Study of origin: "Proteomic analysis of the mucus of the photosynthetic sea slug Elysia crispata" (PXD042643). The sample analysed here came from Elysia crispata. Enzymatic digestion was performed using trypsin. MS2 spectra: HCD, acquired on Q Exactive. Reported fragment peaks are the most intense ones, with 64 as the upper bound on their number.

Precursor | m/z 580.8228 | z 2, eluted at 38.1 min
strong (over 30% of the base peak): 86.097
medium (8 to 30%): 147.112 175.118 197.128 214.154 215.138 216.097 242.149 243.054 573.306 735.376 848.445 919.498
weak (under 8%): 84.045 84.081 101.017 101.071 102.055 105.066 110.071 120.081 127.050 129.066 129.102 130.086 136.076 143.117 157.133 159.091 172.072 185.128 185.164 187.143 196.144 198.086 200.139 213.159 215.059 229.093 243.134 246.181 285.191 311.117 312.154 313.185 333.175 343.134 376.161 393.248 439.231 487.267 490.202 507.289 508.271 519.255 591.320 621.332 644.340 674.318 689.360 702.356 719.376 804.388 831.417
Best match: AGIALNNNFVK
Estimated confidence: 0.99
Modifications: none
Explained intensity: 54%
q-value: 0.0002
Protein match: Glyceraldehyde 3-phosphate dehydrogenase NAD(P) binding domain-containing protein (RRG08_049683, A0AAE0ZWA3)
Position in protein: 233-243
Matched peaks: Imm-K-NH3 at 84.08; Imm-L/I at 86.10; a2 at 101.07; Imm-F at 120.08; b2 at 129.07; y1-H2O at 129.10; y1-NH3 at 130.09; y1 at 147.11; int. IA-CO at 157.13; int. IA at 185.13; a3 at 214.15; int. NN at 229.09; b3 at 242.15; y2 at 246.18; a4 at 285.19; b4 at 313.19; int. NNN at 343.13; int. NNF at 376.16; y3 at 393.25; int. NNNF at 490.20; y4 at 507.29; y5 at 621.33; y6 at 735.38; y8 at 919.50